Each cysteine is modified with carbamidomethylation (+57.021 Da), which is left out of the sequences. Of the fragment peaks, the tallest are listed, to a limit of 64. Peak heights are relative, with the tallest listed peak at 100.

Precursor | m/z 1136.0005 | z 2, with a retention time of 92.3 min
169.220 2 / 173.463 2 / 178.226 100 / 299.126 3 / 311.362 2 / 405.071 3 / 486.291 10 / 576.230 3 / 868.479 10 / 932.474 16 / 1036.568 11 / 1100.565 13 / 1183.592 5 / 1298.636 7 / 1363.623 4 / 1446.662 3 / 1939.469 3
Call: DTTGSNWFDM(ox)PAPTM(ox)TPELK (low)
Neutral mass: 2269.986 Da
Ions assigned:
y4 486.291
b6 576.230
y8-CH4SO 868.479
y8 932.474
y10-CH4SO 1036.568
y10 1100.565
y12-CH4SO 1298.636

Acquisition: The sample was taken from Arabidopsis thaliana. The study asks whether the Arabidopsis histone chaperone ASF1 works with the HIRA (H3.3) or CAF-1 (H3.1) deposition pathway. Immunoprecipitation-mass spectrometry of tagged ASF1A and ASF1B from inflorescences identified interacting proteins, alongside genetic, chromatin and transcriptomic analyses of asf1 mutants. Sample details: strain: Col-0; method: IP-MS, 140 min gradient, Orbitrap. The protease used was trypsin. Dissociation method: HCD.